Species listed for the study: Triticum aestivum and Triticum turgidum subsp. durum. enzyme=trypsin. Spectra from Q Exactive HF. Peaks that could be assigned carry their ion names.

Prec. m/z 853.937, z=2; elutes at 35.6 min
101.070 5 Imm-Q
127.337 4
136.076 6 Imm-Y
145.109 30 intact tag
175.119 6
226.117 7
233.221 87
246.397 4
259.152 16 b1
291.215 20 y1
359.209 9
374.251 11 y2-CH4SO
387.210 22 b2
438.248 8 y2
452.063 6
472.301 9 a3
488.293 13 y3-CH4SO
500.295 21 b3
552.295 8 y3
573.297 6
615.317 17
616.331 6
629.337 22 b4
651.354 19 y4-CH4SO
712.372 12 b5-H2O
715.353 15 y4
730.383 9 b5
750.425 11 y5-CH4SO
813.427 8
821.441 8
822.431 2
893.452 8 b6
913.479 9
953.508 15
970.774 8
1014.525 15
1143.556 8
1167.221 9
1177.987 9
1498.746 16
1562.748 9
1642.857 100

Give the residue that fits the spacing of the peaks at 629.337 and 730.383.
The step is 101.046; threonine (T) has residue mass 101.048 and matches it.

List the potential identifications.
[iTRAQ4plex]-NQLETYVYNM[Oxidation]K[iTRAQ4plex] - high